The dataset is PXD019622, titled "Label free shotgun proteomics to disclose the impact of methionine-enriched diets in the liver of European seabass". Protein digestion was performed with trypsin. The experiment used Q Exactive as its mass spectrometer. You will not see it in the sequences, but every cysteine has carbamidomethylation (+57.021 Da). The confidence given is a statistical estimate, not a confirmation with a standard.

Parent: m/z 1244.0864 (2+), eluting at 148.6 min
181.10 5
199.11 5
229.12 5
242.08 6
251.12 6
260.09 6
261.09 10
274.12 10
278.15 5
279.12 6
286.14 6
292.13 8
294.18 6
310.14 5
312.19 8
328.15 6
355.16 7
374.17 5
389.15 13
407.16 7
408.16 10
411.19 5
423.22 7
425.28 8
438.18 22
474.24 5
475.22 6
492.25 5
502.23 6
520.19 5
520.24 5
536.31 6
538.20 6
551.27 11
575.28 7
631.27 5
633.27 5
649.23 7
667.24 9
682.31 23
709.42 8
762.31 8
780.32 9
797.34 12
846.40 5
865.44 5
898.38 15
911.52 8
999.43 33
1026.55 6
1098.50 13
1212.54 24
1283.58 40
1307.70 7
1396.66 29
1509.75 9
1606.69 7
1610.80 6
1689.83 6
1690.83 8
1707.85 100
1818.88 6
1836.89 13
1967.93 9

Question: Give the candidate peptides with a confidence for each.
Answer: LDGSFMEPTLLANVTTDMLCMK - 99%

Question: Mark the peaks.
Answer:
- 181.10: int PT-H2O
- 199.11: int PT
- 229.12: b2
- 242.08: int DGS-H2O
- 251.12: int FM-CO
- 260.09: int DGS
- 261.09: int ME
- 274.12: int GSF-H2O
- 278.15: y2
- 279.12: int FM
- 286.14: b3
- 292.13: int GSF
- 294.18: int PTL-H2O
- 310.14: int EPT-H2O
- 312.19: int PTL
- 328.15: int EPT
- 355.16: b4-H2O
- 407.16: int DGSF
- 408.16: int FME
- 425.28: int PTLL
- 438.18: y3
- 492.25: a5
- 502.23: b5-H2O
- 520.19: int DMLC
- 520.24: b5
- 551.27: y4
- 633.27: b6-H2O
- 682.31: y5
- 762.31: b7-H2O
- 780.32: b7
- 797.34: y6
- 898.38: y7
- 999.43: y8
- 1098.50: y9
- 1212.54: y10
- 1283.58: y11
- 1396.66: y12
- 1509.75: y13
- 1610.80: y14
- 1689.83: y15-H2O
- 1690.83: b16
- 1707.85: y15
- 1818.88: y16-H2O
- 1836.89: y16
- 1967.93: y17

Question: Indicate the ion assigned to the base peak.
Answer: m/z 1707.85 represents y15, namely the last 15 residues (PTLLANVTTDMLCMK), charge 1+.